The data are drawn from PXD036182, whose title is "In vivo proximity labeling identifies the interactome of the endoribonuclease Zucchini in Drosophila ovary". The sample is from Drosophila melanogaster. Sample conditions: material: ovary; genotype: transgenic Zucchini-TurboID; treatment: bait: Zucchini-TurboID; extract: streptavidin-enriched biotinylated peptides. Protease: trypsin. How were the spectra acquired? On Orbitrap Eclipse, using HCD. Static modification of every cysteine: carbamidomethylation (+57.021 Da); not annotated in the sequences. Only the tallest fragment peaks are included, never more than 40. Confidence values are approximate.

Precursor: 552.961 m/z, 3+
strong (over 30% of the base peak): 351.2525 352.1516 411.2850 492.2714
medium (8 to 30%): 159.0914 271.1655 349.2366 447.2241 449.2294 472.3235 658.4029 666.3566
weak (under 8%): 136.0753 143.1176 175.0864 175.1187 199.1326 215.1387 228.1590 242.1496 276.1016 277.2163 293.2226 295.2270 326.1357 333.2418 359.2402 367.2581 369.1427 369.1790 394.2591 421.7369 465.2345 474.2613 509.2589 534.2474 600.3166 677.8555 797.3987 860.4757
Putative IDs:
#1 SAHSIGLM(+15.99)WWLLAR (uncertain)
#2 SAHSIGLMW(+15.99)WLLAR (uncertain)
Observed mass: 1655.861 Da
Ions assigned, taking the likeliest candidate: 159.0914 = immonium W, 175.1187 = y1, 359.2402 = y3, 472.3235 = y4, 658.4029 = y5, 666.3566 = b7